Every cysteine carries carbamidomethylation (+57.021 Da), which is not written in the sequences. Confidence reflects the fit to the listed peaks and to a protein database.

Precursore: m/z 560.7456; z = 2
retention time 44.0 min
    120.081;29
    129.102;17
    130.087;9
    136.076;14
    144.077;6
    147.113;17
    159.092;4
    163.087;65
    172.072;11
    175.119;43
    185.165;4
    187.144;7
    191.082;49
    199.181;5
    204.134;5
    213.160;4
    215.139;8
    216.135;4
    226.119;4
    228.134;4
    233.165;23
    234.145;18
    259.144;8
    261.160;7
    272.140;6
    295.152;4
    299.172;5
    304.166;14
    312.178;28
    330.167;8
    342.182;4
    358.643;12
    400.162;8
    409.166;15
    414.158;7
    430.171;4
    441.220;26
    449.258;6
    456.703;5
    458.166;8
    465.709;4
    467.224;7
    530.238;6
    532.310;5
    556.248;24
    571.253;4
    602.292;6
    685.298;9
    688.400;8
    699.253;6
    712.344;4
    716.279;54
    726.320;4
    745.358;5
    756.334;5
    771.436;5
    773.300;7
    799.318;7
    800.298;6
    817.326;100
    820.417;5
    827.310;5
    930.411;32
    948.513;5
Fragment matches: immonium F (120.081) | a1 (163.087) | y1 (175.119) | internal LT-28 (187.144) | b1 (191.082) | internal LT (215.139) | y2-17 (295.152) | b2 (304.166) | y2 (312.178) | y5^2 (358.643) | y6-18^2 (400.162) | y6^2 (409.166) | y3 (441.220) | y7-18^2 (456.703) | y7^2 (465.709) | y4 (556.248) | y5-17 (699.253) | y5 (716.279) | y6-18 (799.318) | y6-17 (800.298) | y6 (817.326) | y7 (930.411)
Match: [Carbamyl]-FLTCDEHR (prob. 99%)
Modified residues: carbamylation on the N-terminus; Formula: C46H69N15O16S; Calculated monoisotopic mass: 1119.4767 Da; Precursor error: -0.1 ppm; Matched intensity: 65%; Source protein: Inositol 1,4,5-trisphosphate-gated calcium channel ITPR1 (ITPR1, Q14643); Protein positions: 250-257; Taxon: Homo sapiens; Residues the ladder does not order: none

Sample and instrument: In terms of species, the sample is from Homo sapiens. Peptides were generated by digestion with trypsin. Ion dissociation was performed by HCD.